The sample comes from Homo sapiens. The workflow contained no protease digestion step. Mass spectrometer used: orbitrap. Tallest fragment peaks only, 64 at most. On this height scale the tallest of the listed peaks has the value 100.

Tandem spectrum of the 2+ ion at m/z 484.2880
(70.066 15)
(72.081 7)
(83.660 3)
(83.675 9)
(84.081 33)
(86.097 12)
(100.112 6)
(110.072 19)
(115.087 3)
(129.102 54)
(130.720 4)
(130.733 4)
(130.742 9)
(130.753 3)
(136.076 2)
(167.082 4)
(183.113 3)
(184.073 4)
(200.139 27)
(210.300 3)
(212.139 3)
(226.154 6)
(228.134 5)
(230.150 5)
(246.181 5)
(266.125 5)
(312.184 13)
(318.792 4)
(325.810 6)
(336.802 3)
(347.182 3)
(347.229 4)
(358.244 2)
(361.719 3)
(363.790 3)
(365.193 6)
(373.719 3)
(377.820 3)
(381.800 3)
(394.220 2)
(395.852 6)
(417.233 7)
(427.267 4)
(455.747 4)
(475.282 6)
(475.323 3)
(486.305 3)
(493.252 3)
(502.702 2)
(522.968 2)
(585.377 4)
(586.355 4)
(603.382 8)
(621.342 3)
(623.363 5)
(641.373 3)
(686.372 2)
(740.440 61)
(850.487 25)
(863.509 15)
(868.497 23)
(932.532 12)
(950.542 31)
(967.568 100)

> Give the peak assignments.
72.081  imm(V)
84.081  imm(K-NH3)
86.097  imm(L/I)
110.072  imm(H)
200.139  a2
228.134  b2
246.181  y2
347.182  b3-H2O
347.229  y3
358.244  int KTK
361.719  y6-H2O^2
365.193  b3
394.220  int HQK
417.233  b7-NH3^2
427.267  y7^2
475.282  precursor-H2O^2
475.323  y4
486.305  int QKTK
493.252  b4
585.377  y5-H2O
586.355  y5-NH3
603.382  y5
621.342  b5
740.440  y6
850.487  b7
967.568  precursor

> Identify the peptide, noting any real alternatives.
NLHQKTKV
Match probability: 0.99
Could also be: none close

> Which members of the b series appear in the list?
b2, b3, b4, b5 and b7.

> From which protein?
Protein CIP2A (CIP2A, Q8TCG1), residues 803 to 810.

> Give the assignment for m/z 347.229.
It is y3 at m/z 347.229: the last 3 residues (TKV), charge 1+.